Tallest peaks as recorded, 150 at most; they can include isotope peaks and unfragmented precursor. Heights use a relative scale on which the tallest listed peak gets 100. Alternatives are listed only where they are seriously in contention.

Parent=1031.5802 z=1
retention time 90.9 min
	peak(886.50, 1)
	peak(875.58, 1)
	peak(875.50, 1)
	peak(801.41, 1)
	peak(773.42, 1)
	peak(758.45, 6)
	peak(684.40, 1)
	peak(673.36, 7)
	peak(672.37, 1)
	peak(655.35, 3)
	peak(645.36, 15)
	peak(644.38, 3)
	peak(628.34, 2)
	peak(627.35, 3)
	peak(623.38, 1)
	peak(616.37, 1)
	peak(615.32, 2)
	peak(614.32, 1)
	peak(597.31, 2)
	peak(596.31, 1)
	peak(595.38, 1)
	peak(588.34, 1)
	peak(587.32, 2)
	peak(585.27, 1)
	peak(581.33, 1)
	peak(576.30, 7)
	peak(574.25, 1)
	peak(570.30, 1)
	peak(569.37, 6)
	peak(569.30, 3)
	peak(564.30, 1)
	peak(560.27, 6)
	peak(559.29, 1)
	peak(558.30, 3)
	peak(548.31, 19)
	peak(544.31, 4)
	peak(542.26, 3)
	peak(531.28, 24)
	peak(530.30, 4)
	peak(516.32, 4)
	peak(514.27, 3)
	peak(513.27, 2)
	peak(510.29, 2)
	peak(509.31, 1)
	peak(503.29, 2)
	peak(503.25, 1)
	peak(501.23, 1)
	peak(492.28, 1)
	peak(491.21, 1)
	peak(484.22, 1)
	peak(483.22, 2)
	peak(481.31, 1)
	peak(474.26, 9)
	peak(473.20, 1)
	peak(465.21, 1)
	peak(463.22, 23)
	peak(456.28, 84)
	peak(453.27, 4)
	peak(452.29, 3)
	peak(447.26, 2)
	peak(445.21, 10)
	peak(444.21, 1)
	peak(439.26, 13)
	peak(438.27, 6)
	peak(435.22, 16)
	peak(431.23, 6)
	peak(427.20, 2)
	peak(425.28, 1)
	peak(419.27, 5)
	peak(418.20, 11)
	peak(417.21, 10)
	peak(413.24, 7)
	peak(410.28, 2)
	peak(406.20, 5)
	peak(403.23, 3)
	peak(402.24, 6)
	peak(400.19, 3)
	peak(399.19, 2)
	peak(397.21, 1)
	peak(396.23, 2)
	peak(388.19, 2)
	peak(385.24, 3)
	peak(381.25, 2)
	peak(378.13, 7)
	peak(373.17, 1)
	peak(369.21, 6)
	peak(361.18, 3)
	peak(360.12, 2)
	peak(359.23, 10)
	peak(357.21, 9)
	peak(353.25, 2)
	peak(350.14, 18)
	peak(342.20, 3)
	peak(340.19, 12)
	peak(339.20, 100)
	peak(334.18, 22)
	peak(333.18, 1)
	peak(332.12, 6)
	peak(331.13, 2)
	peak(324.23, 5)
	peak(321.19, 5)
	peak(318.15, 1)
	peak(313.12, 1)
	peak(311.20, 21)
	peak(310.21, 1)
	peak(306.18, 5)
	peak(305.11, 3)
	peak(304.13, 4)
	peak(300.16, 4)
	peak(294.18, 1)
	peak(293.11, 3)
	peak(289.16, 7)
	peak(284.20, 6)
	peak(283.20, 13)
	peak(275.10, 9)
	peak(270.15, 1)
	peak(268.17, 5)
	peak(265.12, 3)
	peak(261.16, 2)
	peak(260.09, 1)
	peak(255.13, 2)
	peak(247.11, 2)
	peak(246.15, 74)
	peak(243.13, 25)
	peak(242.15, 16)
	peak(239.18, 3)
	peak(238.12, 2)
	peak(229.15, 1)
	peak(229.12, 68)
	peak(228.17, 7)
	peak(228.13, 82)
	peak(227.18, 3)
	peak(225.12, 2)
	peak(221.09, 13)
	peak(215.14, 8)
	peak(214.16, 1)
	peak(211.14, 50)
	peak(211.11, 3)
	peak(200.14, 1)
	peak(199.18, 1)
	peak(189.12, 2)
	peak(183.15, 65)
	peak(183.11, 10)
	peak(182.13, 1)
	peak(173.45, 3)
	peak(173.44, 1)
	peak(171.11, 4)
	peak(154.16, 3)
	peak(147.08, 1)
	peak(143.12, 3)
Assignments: 246.15 y2, 359.23 y3, 456.28 y4, 569.37 y5, 243.13 b2, 406.20 b3, 463.22 b4, 576.30 b5, 673.36 b6, 228.13 y2-H2O, 438.27 y4-H2O, 439.26 y4-NH3, 445.21 b4-H2O, 558.30 b5-H2O, 655.35 b6-H2O, 215.14 a2, 435.22 a4, 548.31 a5, 645.36 a6, 268.17 int. GLP, 324.23 int. LPI, 332.12 int. EYG-H2O, 334.18 int. YGL, 339.20 int. PIQ, 350.14 int. EYG, 381.25 int. GLPI, 431.23 int. YGLP, 452.29 int. LPIQ
Match: LEYGLPIQV [confident, 99%]
Formula: C49H78N10O14
Precursor mass error: +2.9 ppm
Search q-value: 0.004
Protein match: Pre-mRNA-splicing factor RBM22 (RBM22, Q9NW64)
Residues: 88-96
Taxon: Homo sapiens
Neutral mass: 1030.573 Da
Order taken from the database: L1-E2, Q8-V9

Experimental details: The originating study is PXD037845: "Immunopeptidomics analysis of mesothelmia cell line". The sample derives from Homo sapiens. The peptides were analyzed without enzymatic digestion. Analysis was carried out on Orbitrap Fusion.